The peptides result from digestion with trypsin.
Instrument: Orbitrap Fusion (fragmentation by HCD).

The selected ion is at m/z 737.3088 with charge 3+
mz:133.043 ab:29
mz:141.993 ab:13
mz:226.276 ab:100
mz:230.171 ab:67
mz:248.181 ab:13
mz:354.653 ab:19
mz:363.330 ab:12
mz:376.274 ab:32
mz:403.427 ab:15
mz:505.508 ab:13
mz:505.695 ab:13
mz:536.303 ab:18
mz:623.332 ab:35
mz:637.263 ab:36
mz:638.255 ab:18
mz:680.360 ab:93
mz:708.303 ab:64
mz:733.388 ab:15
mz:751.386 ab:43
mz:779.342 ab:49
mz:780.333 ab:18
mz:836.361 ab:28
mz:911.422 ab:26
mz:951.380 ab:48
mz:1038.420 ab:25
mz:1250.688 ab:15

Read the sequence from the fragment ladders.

With a charge of 3+, the precursor at m/z 737.3088 amounts to 2208.905 Da as a neutral molecule.

y ladder (C-terminus first), start = water + proton (19.018):
y1 376.274: +357.256 = K(+229.16)
y2 536.303: +160.029 = C(+57.02)
y3 623.332: +87.029 = S
y4 680.360: +57.028 = G
y5 751.386: +71.026 = A
y6 911.422: +160.036 = C(+57.02)
From the last y ion up to MH+: 1298.49 = a gap, not read here

Reading the b ions from the N-terminus, with a proton (1.007) as the start:
b 637.263: +636.256 = a gap, not read here
b 708.303: +71.040 = A
b 779.342: +71.039 = A
b 836.361: +57.019 = G
b 951.380: +115.019 = D
b 1038.420: +87.040 = S

Given the precursor mass, the b ion at 1038.420 and the y ion at 911.422 break bonds that are 261.08 apart: a gap (could be C(+57.02) + T, or M(+15.99) + N, in either order)

That gives [636.256]AAGDS[261.08]C(cam)AGSC(cam)K(tmt); these steps do not settle the rest.

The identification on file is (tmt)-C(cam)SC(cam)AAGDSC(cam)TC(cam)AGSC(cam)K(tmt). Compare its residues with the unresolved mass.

636.256: (tmt)-C(cam)SC(cam), 636.256 by calculation
261.08: C(cam)T, 261.078 by calculation
The peptide's calculated mass is 2208.910 Da.

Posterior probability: 0.99
Assigned peaks:
y1+ 376.27
y2+ 536.30
y3+ 623.33
y4+ 680.36
y5+ 751.39
y6+ 911.42
b3+ 637.26
b4+ 708.30
b5+ 779.34
b6+ 836.36
b7+ 951.38
b8+ 1038.42
y5-H2O+ 733.39
immonium C(cam) 133.04
cleaved tag 230.17